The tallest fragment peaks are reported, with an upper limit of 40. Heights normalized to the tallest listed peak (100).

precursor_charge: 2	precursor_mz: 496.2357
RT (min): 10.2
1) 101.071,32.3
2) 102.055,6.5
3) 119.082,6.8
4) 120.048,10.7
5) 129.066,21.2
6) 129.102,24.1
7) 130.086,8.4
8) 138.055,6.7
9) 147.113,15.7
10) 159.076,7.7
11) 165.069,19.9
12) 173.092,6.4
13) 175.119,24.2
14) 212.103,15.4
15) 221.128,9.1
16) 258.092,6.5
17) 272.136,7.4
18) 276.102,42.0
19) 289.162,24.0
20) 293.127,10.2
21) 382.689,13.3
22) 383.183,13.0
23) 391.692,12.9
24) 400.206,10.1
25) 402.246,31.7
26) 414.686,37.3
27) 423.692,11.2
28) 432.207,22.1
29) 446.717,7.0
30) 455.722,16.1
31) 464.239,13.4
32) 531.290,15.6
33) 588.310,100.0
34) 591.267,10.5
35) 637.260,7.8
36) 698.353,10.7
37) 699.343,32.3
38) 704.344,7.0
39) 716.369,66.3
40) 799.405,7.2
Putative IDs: {"GAM[+15.9949]QGEINR": "99%"}
PTMs: oxidation on M3
Monoisotopic mass: 990.4553 Da
Matched intensity: 67%
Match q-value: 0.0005
Neutral mass: 990.457 Da
Identified fragments:
y1: 175.119
y2: 289.162
y3: 402.246
y4: 531.290
y5: 588.310
y6: 716.369
y7++: 432.207
b2: 129.066
b3: 276.102
y2-NH3: 272.136
y6-H2O: 698.353
y6-NH3: 699.343
y7-CH4SO: 799.405
y7-CH4SO++: 400.206
y7-NH3++: 423.692
b3-CH4SO: 212.103
b3-H2O: 258.092
a2: 101.071
parent-CH4SO++: 464.239
imm E: 102.055

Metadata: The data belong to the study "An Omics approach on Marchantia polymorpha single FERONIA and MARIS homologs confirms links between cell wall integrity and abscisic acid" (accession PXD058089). The sample was prepared from Marchantia polymorpha. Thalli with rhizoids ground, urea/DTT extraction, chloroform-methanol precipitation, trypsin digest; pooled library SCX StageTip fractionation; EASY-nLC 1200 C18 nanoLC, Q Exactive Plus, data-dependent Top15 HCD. The peptides result from digestion with trypsin. Recorded with HCD fragmentation (instrument: Q Exactive Plus).